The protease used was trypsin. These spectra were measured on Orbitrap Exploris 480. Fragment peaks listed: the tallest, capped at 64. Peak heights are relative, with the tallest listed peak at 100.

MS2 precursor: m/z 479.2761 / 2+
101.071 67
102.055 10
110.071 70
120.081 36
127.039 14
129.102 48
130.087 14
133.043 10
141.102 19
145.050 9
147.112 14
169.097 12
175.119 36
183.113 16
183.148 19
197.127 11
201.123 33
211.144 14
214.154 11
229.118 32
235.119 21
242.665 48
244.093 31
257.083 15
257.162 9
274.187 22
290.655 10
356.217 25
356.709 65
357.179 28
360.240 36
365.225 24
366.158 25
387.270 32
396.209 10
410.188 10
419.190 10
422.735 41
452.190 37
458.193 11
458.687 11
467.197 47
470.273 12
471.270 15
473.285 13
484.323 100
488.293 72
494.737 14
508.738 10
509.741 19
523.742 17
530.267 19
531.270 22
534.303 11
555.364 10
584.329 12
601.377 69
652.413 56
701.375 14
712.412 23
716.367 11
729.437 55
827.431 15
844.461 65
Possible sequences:
#1 LDQLQGRK, 99%
Modified residues: none; Theoretical neutral mass: 956.5403 Da; Cleavages seen: 6 of 7; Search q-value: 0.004; Measured neutral mass: 956.538 Da
Assignments: 147.112 is y1, 360.240 is y3, 488.293 is y4, 601.377 is y5, 729.437 is y6, 365.225 is y6^2+, 844.461 is y7, 422.735 is y7^2+, 229.118 is b2, 357.179 is b3, 129.102 is y1-H2O, 130.087 is y1-NH3, 471.270 is y4-NH3, 712.412 is y6-NH3, 356.709 is y6-NH3^2+, 827.431 is y7-NH3, 201.123 is a2, 470.273 is precursor-H2O^2+, 101.071 is imm. Q